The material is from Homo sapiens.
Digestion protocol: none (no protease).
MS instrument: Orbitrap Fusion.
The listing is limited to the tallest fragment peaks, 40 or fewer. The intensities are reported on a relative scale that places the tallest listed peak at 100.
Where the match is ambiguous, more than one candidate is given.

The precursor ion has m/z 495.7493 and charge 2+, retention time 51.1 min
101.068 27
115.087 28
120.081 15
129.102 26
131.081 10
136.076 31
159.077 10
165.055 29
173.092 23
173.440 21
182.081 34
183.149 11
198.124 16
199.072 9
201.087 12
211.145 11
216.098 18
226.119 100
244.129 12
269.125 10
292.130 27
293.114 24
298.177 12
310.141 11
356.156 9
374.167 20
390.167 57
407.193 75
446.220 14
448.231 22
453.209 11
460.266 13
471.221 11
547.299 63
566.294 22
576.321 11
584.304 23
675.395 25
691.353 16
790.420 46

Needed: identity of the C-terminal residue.
It is tyrosine (Y).

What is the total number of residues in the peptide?
Residue count: 9.

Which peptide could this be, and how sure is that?
ASQSPLPQY
Certainty: 0.99

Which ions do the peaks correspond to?
m/z 407.193: y_3+
m/z 390.167: y_3-NH3+
m/z 182.081: y_1+
m/z 136.076: imm(Y)
m/z 292.130: y_2-H2O+
m/z 293.114: y_2-NH3+
m/z 584.304: b_6+
m/z 566.294: b_6-H2O+
m/z 374.167: b_4+
m/z 298.177: internal SPL
m/z 471.221: b_5+
m/z 310.141: y_2+
m/z 453.209: b_5-H2O+
m/z 159.077: b_2+
m/z 131.081: a_2+
m/z 269.125: b_3-H2O+
m/z 356.156: b_4-H2O+

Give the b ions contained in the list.
b2, b4, b5 and b6.

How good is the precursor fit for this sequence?
Against the calculated m/z of 495.7482, the error is +2.3 ppm.

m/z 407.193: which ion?
Identity of m/z 407.193: y_3+ - the last 3 residues (PQY), charge 1+.

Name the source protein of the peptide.
YEATS domain-containing protein 2 (YEATS2, Q9ULM3), residues 607 to 615.